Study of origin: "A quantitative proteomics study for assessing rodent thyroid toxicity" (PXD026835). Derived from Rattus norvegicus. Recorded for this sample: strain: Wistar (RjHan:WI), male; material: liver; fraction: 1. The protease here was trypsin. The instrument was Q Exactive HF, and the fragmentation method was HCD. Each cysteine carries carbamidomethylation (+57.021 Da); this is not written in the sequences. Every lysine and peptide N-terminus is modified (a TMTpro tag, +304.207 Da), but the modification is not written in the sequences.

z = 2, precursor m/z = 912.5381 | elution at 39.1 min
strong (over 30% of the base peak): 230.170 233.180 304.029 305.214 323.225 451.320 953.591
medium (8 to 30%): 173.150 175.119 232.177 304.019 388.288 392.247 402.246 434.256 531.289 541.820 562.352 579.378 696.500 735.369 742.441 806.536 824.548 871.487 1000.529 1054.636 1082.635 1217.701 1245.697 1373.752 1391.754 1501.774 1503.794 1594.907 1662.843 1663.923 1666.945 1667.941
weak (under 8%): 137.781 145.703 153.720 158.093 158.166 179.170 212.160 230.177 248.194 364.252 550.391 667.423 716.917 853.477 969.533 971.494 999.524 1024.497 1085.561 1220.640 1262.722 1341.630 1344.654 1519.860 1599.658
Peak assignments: y1 +K 451.32; y2 +Q 579.38; y3 +Y 742.44; y4 +E 871.49; y5 +E 1000.53; y6(2+) +K 716.92; b1 +S 392.25; b2 +K 824.55; b3 +E 953.59; b4 +E 1082.64; b4(2+) 541.82; b5 +Y 1245.70; b6 +Q 1373.75; y2-NH3 562.35; y4-H2O 853.48; b2-H2O 806.54; a1 364.25; a4 1054.64; a5 1217.70; cleaved tag 305.21
Peptide matches:
1. SKEEYQK (secure, 99%)
Chemical formula: C63[13C]21H137N13[15N]6O24 | Error: +0.3 ppm | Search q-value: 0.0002 | Protein match: Mitochondrial peptide methionine sulfoxide reductase (Msra, Q923M1) | Taxon: Rattus norvegicus